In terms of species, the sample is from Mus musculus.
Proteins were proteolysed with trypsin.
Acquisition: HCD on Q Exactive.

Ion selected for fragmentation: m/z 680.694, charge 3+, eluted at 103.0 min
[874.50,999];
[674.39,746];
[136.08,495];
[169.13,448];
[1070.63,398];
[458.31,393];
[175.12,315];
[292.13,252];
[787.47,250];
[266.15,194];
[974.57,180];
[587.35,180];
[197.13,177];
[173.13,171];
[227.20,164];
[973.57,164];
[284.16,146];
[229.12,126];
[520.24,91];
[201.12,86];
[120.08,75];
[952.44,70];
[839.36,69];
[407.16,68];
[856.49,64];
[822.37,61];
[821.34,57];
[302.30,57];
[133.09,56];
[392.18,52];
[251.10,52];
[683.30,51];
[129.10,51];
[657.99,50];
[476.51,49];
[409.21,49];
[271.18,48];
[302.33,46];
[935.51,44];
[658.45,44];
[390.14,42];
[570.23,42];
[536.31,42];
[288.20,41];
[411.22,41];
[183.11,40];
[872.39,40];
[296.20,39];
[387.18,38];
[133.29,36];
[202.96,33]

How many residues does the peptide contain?
18 amino acid residues.

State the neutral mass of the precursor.
Neutral mass = 3 × (m/z − 1.00728) = 2039.060 Da.

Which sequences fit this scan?
IDYQYSSLPVSLSEGLLR (0.99)

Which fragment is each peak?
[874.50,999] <y8+>;
[674.39,746] <y6+>;
[136.08,495] <immonium Y>;
[169.13,448] <internal PV-CO>;
[1070.63,398] <y10+>;
[458.31,393] <y4+>;
[175.12,315] <y1+>;
[292.13,252] <internal YQ>;
[787.47,250] <y7+>;
[266.15,194] <internal PVS-H2O>;
[974.57,180] <y9+ M+1>;
[587.35,180] <y5+>;
[197.13,177] <internal PV>;
[173.13,171] <n/a>;
[227.20,164] <n/a>;
[973.57,164] <y9+>;
[284.16,146] <internal PVS>;
[229.12,126] <b2+>;
[520.24,91] <b4+>;
[201.12,86] <a2+>;
[120.08,75] <n/a>;
[952.44,70] <b8-H2O+>;
[839.36,69] <b7-H2O+>;
[407.16,68] <internal DYQ>;
[856.49,64] <y8-H2O+>;
[822.37,61] <n/a>;
[821.34,57] <n/a>;
[302.30,57] <n/a>;
[133.09,56] <n/a>;
[392.18,52] <b3+>;
[251.10,52] <internal YS>;
[683.30,51] <b5+>;
[129.10,51] <n/a>;
[657.99,50] <n/a>;
[476.51,49] <n/a>;
[409.21,49] <n/a>;
[271.18,48] <y2-NH3+>;
[302.33,46] <n/a>;
[935.51,44] <n/a>;
[658.45,44] <n/a>;
[390.14,42] <n/a>;
[570.23,42] <n/a>;
[536.31,42] <n/a>;
[288.20,41] <y2+>;
[411.22,41] <n/a>;
[183.11,40] <n/a>;
[872.39,40] <n/a>;
[296.20,39] <n/a>;
[387.18,38] <n/a>;
[133.29,36] <n/a>;
[202.96,33] <n/a>

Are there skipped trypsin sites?
The peptide contains none.

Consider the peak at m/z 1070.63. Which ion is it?
The peak at m/z 1070.63 is assigned to y10+, which represents the last 10 residues (PVSLSEGLLR), charge 1+.